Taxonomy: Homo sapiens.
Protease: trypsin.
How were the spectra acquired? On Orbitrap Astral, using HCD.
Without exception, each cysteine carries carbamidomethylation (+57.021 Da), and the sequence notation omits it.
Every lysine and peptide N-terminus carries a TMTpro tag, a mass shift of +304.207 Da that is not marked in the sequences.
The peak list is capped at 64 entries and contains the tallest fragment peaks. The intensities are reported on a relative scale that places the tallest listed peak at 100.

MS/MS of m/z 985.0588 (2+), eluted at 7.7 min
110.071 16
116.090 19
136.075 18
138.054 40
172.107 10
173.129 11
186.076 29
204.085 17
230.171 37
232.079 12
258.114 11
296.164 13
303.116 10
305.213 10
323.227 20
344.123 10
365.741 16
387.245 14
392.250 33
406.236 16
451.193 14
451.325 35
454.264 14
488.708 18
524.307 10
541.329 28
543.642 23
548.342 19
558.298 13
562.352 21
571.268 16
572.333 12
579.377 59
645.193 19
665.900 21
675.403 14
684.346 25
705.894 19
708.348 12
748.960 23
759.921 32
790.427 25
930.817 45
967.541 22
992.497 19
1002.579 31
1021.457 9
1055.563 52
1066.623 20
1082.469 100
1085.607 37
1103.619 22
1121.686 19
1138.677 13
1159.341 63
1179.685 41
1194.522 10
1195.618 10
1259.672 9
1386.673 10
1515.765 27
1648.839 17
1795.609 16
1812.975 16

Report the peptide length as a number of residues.
It contains 13 residues.

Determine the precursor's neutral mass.
1968.103 Da, i.e. (m/z − 1.00728) × 2.

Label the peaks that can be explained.
451.325 -> y(1) +K | 579.377 -> y(2) +Q | 967.541 -> y(6) | 1066.623 -> y(7) +V | 1179.685 -> y(8) +L | 392.250 -> b(1) +S | 675.403 -> b(4) +SPV | 790.427 -> b(5) +D | 1002.579 -> b(7) +LV | 1103.619 -> b(8) +T | 562.352 -> y(2)-17 | 1085.607 -> b(8)-18 | 548.342 -> a(3) | 524.307 -> int. PVDLV | 305.213 -> tag ion

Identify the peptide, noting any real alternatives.
SSPVDLVTATDQK 99%

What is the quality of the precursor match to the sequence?
+0.3 ppm, based on a calculated m/z of 985.0585.

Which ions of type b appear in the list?
b1, b4, b5, b7 and b8.

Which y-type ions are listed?
y1, y2, y6, y7 and y8.

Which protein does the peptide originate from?
Inositol monophosphatase 1 (IMPA1, P29218), residues 37 to 49.